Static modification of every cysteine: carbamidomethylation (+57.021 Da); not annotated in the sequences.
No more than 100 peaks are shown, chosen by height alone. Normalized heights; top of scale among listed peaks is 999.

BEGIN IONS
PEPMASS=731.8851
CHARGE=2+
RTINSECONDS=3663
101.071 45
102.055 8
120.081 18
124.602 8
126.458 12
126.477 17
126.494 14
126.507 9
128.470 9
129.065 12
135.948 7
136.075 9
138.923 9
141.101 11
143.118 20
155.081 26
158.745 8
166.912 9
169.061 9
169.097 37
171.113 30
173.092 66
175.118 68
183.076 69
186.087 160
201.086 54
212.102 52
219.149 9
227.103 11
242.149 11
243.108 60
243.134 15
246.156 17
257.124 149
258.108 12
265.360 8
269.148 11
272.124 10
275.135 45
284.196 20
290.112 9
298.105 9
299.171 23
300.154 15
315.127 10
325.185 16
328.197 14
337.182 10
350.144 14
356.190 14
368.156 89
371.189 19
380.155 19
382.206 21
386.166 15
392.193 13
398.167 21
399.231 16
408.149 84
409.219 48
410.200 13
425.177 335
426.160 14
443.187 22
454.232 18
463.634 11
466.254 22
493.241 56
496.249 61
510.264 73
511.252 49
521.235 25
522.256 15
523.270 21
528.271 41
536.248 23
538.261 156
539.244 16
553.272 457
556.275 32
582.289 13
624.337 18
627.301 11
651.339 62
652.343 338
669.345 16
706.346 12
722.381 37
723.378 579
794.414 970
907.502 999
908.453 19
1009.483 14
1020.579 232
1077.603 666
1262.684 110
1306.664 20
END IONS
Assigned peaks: 101.07 [Q immonium], 102.06 [a1], 129.07 [internal-AG], 136.08 [Y immonium], 143.12 [internal-GL-CO], 171.11 [internal-GL], 173.09 [a2], 175.12 [y1], 183.08 [b2-H2O], 186.09 [internal-GQ], 201.09 [b2], 242.15 [internal-AAV], 243.11 [internal-GQG], 246.16 [y2], 257.12 [internal-AGQ], 258.11 [b3], 284.20 [internal-GLL], 299.17 [internal-QGL], 356.19 [internal-GQGL], 368.16 [b4-H2O], 386.17 [b4], 392.19 [y3-NH3], 409.22 [y3], 425.18 [b5-H2O], 426.16 [b5-NH3], 443.19 [b5], 496.25 [y4], 536.25 [y5-NH3], 538.26 [b6-H2O], 539.24 [b6-NH3], 553.27 [y5], 556.28 [b6], 651.34 [b7-H2O], 652.34 [y6], 706.35 [y7-NH3], 722.38 [b8-H2O], 723.38 [y7], 794.41 [y8], 907.50 [y9], 1020.58 [y10], 1077.60 [y11], 1262.68 [y13]
Assignment: EAGQGLLAAVGSYAR
Posterior probability: 99%
PTMs: none; Calculated mass: 1461.7576 Da; Backbone bonds with an ion: 13 of 14; Precursor neutral mass: 1461.756 Da; Order taken from the database: E1-A2

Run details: Origin (species): Sordaria macrospora. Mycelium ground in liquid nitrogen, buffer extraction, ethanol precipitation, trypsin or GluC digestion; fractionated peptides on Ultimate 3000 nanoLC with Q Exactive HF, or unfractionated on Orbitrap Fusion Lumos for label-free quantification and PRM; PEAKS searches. Digest: trypsin.